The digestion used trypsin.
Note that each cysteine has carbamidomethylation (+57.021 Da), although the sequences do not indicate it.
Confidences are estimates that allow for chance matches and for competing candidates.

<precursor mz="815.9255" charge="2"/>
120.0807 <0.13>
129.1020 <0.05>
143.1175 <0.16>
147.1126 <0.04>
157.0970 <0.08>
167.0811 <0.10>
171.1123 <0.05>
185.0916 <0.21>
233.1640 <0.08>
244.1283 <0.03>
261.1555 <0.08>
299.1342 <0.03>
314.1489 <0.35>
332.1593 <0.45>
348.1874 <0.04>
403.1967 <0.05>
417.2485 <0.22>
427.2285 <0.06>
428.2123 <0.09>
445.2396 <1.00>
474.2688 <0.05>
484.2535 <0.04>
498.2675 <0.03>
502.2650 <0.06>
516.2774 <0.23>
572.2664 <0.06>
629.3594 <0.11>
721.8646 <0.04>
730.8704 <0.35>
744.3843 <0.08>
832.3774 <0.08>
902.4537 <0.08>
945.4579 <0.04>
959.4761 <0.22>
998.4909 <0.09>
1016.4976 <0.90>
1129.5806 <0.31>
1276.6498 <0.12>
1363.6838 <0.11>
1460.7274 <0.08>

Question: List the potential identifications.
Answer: AVPSFIGGSADLAPSNK
Estimated confidence: 0.90
Competing matches: GIPSFLGGSADLAPSNK [0.10]

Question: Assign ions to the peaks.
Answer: 147.1126 y1 | 261.1555 y2 | 348.1874 y3 | 445.2396 y4 | 516.2774 y5 | 629.3594 y6 | 744.3843 y7 | 902.4537 y9 | 959.4761 y10 | 1016.4976 y11 | 1129.5806 y12 | 1276.6498 y13 | 1363.6838 y14 | 1460.7274 y15 | 730.8704 y15^2 | 171.1123 b2 | 502.2650 b5 | 129.1020 y1-H2O | 244.1283 y2-NH3 | 427.2285 y4-H2O | 428.2123 y4-NH3 | 498.2675 y5-H2O | 998.4909 y11-H2O | 721.8646 y15-H2O^2 | 484.2535 b5-H2O | 143.1175 a2 | 474.2688 a5 | 157.0970 int. PS-CO | 167.0811 int. PS-H2O | 185.0916 int. PS | 299.1342 int. PSN | 314.1489 int. PSF-H2O | 332.1593 int. PSF | 120.0807 imm(F)

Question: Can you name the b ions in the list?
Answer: b2 and b5.